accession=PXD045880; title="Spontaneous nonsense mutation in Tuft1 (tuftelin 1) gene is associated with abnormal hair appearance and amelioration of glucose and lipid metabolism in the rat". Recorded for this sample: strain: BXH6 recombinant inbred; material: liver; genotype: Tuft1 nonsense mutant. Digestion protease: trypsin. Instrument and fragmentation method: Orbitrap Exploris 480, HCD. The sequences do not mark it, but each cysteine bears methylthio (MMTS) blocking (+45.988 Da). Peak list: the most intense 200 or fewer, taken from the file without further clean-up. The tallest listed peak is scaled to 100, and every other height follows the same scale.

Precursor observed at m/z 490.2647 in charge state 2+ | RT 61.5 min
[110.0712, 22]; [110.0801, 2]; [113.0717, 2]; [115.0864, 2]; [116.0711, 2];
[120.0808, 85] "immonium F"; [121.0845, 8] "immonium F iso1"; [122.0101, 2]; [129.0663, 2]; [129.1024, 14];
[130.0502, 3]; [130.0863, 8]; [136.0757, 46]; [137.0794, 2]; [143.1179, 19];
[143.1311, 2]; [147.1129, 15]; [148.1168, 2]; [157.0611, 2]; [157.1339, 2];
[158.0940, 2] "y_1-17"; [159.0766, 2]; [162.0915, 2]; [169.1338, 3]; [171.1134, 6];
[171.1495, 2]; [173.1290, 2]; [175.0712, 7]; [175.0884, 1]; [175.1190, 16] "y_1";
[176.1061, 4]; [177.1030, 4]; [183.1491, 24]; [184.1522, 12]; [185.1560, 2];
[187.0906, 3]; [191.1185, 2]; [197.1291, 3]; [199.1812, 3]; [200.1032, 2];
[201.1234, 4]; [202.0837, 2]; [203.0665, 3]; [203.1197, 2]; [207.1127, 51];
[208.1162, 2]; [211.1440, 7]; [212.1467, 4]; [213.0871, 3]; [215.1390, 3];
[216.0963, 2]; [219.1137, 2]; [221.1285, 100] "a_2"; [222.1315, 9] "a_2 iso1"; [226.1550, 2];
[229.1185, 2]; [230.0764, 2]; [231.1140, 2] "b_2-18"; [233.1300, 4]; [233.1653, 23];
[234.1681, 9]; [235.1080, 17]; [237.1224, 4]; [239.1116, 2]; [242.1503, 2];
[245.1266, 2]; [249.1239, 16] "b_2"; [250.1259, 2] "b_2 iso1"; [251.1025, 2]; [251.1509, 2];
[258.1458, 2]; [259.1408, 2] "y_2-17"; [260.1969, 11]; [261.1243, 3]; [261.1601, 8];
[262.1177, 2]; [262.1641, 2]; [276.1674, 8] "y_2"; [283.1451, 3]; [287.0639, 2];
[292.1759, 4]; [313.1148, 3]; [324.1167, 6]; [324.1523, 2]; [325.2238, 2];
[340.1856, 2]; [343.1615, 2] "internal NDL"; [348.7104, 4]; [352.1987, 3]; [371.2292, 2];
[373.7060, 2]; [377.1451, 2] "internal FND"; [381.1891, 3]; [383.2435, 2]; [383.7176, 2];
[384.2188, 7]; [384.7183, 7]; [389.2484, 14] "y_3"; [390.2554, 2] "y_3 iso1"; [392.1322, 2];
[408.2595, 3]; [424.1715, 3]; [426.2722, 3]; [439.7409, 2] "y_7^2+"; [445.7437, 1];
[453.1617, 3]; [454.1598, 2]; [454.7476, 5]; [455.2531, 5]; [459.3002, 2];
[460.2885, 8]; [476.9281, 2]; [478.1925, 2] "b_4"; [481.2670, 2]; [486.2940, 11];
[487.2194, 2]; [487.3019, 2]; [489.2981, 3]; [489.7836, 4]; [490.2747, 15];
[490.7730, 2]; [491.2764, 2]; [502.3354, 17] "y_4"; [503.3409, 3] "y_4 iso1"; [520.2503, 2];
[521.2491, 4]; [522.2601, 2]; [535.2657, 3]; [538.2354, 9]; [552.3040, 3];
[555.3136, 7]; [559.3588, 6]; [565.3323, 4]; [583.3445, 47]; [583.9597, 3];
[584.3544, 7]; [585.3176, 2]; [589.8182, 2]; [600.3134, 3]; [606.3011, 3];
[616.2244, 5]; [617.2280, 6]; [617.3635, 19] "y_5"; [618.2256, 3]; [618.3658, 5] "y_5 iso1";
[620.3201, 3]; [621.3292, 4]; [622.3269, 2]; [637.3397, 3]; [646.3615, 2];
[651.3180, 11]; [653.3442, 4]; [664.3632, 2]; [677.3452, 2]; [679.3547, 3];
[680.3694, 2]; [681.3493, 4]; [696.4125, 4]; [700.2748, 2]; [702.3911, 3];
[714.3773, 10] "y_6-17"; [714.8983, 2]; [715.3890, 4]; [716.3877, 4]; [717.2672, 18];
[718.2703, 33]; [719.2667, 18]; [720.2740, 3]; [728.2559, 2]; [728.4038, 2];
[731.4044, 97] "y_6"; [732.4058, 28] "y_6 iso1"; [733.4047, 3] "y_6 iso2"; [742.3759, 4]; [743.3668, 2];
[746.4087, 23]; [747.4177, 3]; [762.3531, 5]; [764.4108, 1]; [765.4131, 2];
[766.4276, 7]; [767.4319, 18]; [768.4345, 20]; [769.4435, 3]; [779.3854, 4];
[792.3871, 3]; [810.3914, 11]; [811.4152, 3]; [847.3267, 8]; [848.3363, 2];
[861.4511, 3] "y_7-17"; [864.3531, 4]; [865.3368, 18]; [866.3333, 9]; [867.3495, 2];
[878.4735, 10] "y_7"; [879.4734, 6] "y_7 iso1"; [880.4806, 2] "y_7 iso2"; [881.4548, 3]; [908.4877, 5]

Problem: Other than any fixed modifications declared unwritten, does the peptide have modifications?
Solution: Nope.

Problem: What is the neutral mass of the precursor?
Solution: The neutral mass is 978.515 Da, from (m/z − 1.00728) × 2.

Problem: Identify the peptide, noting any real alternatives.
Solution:
- TFNDLLTR: firm, 99%